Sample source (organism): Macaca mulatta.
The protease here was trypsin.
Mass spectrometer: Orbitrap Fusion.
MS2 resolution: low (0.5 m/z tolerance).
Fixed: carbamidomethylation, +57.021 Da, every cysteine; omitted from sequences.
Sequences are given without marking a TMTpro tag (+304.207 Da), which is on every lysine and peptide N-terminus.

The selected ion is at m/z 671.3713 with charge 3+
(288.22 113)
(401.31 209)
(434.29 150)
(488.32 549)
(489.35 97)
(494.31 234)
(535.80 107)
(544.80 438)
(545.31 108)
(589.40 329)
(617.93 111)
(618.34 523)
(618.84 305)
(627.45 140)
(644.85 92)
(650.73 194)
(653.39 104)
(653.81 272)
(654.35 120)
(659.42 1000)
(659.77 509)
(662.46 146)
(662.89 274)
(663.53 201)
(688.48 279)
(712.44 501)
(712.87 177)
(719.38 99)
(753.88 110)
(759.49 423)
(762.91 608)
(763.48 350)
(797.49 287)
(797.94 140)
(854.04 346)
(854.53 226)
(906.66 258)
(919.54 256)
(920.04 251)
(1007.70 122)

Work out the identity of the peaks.
y2 = 288.22; y3 = 401.31; b1 = 434.29; y4 = 488.32; y4 isotope = 489.35; b8-H2O++ = 544.80; y5 = 589.40; b3 = 618.34; b9++ = 627.45; b10-H2O++ = 653.81; b10++ = 662.89; y6 = 688.48; b11++ = 712.44; b12-H2O++ = 753.88; y7 = 759.49; b12++ = 762.91; b13-H2O++ = 797.49; b14-H2O++ = 854.04; y8 = 906.66; b15++ = 919.54; y9 = 1007.70

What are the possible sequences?
EPSQGTTTFAVTSILR, probability 0.99

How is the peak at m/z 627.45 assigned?
The ion at m/z 627.45 is b9++, corresponding to the first 9 residues (EPSQGTTTF), charge 2+.

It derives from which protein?
Ig-like domain-containing protein (H9H2V9), residues 284 to 299 (shared; other genes: 1).

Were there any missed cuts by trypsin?
Missed cleavages: none.

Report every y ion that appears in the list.
y2, y3, y4, y5, y6, y7, y8 and y9.